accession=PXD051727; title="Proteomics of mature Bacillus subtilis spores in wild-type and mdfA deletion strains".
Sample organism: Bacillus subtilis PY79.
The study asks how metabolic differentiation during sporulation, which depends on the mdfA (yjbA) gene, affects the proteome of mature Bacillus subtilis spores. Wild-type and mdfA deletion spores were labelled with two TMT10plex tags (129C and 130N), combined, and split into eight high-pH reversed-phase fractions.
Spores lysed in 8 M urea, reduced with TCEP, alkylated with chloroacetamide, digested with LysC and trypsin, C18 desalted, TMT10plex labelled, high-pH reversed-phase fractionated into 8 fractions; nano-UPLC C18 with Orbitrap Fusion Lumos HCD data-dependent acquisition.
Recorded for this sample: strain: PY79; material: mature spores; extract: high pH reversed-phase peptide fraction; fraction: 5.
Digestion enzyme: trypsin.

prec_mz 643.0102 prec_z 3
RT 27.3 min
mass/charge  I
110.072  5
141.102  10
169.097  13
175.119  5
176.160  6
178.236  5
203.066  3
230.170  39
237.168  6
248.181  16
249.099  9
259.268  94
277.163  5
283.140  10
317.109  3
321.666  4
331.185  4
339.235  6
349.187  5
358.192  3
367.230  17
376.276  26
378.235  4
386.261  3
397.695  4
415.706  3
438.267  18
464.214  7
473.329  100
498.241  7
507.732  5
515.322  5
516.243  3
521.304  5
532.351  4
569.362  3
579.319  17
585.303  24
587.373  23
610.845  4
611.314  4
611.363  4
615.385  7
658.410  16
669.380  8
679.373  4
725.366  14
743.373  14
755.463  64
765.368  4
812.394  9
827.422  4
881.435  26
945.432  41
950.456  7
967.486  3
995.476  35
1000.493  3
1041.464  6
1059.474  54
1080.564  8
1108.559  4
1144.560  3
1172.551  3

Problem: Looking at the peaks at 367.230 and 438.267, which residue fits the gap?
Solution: Subtraction gives 71.037, which matches the residue mass of alanine (A) (71.037).

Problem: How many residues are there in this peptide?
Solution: It has 14 residues.

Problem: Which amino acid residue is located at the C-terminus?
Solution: Lysine [K].

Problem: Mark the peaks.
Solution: 376.276: y1 +K(+229.16), 473.329: y2 +P, 237.168: y2(2+), 587.373: y3 +N, 658.410: y4 +A, 755.463: y5 +P, 378.235: y5(2+), 367.230: b1 +(+229.16)-H, 438.267: b2 +A, 585.303: b3 +M(+15.99), 321.666: b4(2+) +G, 743.373: b5 +T, 415.706: b6(2+) +S, 945.432: b7 +D, 1059.474: b8 +N, 1172.551: b9 +I, 569.362: y3-H2O, 521.304: b3-CH4SO, 679.373: b5-CH4SO, 725.366: b5-H2O, 812.394: b6-H2O, 881.435: b7-CH4SO, 464.214: b7-H2O(2+), 995.476: b8-CH4SO, 1041.464: b8-H2O, 1108.559: b9-CH4SO, 339.235: a1, 1144.560: a9, 141.102: int. PA-CO, 169.097: int. PA, 203.066: int. SD, 283.140: int. PAN, 317.109: int. SDN, 110.072: imm. H, 230.170: cleaved tag

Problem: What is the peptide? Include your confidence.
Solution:
  (+229.16)-HAM(+15.99)GTSDNIPANPK(+229.16) - firm

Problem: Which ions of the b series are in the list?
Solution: b1, b2, b3, b4, b5, b6, b7, b8 and b9.